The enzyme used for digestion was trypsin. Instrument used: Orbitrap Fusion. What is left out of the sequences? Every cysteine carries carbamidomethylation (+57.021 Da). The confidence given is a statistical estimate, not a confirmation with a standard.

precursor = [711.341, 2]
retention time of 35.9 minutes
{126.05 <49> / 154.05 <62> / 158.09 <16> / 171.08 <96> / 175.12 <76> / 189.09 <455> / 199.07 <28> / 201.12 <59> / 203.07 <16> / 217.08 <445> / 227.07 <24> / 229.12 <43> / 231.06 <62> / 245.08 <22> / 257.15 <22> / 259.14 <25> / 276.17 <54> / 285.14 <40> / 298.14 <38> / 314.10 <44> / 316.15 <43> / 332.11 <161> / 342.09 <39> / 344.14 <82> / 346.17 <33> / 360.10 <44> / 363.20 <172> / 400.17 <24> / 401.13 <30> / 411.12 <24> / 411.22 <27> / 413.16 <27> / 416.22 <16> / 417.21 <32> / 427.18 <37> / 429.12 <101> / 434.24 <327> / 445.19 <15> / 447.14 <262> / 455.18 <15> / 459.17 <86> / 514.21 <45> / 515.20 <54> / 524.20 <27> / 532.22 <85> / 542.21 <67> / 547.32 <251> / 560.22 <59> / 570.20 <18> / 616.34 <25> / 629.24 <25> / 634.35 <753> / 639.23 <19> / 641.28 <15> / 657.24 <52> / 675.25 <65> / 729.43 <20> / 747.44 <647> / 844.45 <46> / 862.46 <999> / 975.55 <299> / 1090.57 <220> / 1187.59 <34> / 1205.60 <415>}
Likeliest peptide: SEDDLDLSIASTR [favoured, 75%]; or SEDDLDLSLASTR [outside chance, 25%]
The I/L forms fit the peaks equally well.
Peak identities (first sequence):
m/z 862.46: y8
m/z 634.35: y6
m/z 747.44: y7
m/z 189.09: a2
m/z 217.08: b2
m/z 1205.60: y11
m/z 434.24: y4
m/z 975.55: y9
m/z 447.14: b4
m/z 547.32: y5
m/z 1090.57: y10
m/z 363.20: y3
m/z 332.11: b3
m/z 429.12: b4-H2O
m/z 459.17: internal DDLD
m/z 532.22: a5
m/z 344.14: internal DDL
m/z 175.12: y1
m/z 542.21: b5-H2O
m/z 675.25: b6
m/z 231.06: internal DD
m/z 201.12: internal LS
m/z 560.22: b5
m/z 276.17: y2
m/z 657.24: b6-H2O
m/z 844.45: y8-H2O
m/z 314.10: b3-H2O
m/z 360.10: internal EDD
m/z 316.15: internal DLS
m/z 229.12: internal DL
m/z 342.09: internal EDD-H2O
m/z 298.14: internal DLS-H2O
m/z 1187.59: y11-H2O
m/z 346.17: y3-NH3
m/z 417.21: y4-NH3
m/z 199.07: b2-H2O
m/z 616.34: y6-H2O
m/z 259.14: y2-NH3
m/z 227.07: internal ED-H2O
m/z 245.08: internal ED
m/z 729.43: y7-H2O
m/z 416.22: y4-H2O
m/z 203.07: internal DD-CO
m/z 158.09: y1-NH3